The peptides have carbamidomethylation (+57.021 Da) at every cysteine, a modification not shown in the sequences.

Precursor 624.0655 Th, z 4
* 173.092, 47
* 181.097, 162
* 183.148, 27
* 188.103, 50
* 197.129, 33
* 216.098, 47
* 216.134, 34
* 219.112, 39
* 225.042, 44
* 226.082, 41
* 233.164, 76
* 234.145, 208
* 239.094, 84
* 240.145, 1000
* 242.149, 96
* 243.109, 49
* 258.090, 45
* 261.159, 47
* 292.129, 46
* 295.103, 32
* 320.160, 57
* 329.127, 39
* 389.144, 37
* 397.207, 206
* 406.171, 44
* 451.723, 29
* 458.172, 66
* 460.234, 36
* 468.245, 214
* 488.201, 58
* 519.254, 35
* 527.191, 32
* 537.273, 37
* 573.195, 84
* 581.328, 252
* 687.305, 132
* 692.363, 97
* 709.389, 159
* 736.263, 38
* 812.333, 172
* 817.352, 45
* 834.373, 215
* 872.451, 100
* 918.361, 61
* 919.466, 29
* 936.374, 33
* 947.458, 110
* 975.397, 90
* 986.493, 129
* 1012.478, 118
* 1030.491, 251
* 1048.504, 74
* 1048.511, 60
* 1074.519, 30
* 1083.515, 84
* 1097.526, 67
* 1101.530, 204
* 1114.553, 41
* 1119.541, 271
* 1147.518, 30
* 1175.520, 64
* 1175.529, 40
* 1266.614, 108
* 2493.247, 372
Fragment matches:
y2	234.145
y3	397.207
y4	468.245
y5	581.328
y6	709.389
y7	872.451
y8	986.493
y9	1114.553
b2	216.098
b6	687.305
b7	834.373
b8	947.458
b9	1048.504
b10	1119.541
b11	1266.614
y2-H2O	216.134
y6-NH3	692.363
y9-NH3	1097.526
b7-NH3	817.352
b9-H2O	1030.491
b10-H2O	1101.530
a2	188.103
a8	919.466
precursor	2493.247
internal-TA	173.092
internal-AF	219.112
internal-FL-CO	233.164
internal-LQ	242.149
internal-QN	243.109
internal-FL	261.159
internal-YQ	292.129
internal-TAF	320.160
internal-QNY	406.171
internal-LQNY	519.254
Candidate peptides:
1. NTGREEFLTAFLQNYQLAYSK	very strong, 99%
Formula: C113H169N29O35 | Precursor error: -0.3 ppm | Explained intensity: 59% | Cleavages seen: 15 of 20 | Protein: IgGFc-binding protein (FCGBP, Q9Y6R7) | Protein positions: 30-50

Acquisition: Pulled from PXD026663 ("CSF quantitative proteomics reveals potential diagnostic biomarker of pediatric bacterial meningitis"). The analysed material came from Homo sapiens. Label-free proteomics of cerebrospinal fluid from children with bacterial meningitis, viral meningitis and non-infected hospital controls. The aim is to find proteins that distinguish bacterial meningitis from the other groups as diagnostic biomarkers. Conditions of this sample: material: cerebrospinal fluid. The enzyme used for digestion was trypsin. The measurements were made on Q Exactive. Processing: isotope clusters collapsed and converted to charge 1; other peaks left as measured.